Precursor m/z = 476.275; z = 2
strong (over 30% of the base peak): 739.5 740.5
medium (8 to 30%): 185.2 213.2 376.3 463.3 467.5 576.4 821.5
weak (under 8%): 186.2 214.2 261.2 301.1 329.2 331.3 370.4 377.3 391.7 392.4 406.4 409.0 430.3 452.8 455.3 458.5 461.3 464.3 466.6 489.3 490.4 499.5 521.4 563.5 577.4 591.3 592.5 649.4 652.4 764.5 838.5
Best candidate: IVYLGGTTK 0.99
Mods: none; Molecular formula: C44H74N10O13; Monoisotopic mass: 950.5437 Da; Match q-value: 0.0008; Source protein: Desiccation-related protein PCC13-62 (CHLRE_01g033300v5, A8HQR8); Position in protein: 273-281; Precursor neutral mass: 950.535 Da; Stretches of unproven order: G6-K9
Fragment matches: 185.2 is a2; 213.2 is b2; 331.3 is y3-H2O; 376.3 is b3; 377.3 is b3 M+1; 406.4 is y4; 461.3 is a4; 463.3 is y5; 464.3 is y5 M+1; 467.5 is precursor-H2O++; 489.3 is b4; 576.4 is y6; 577.4 is y6 M+1; 739.5 is y7; 740.5 is y7 M+1; 821.5 is y8-NH3; 838.5 is y8

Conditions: The sample originates from Chlamydomonas reinhardtii. Experimental condition: run type: fraction series; strain: UTEX 2337 (cell wall-less); material: whole cells; extract: nuclear extract (CelLytic PN kit); method: size exclusion fractionation (BioSep-SEC-s4000), Orbitrap Fusion; fraction: 34. The digestion used trypsin. Fragment masses are of low resolution, good to about 0.5 m/z.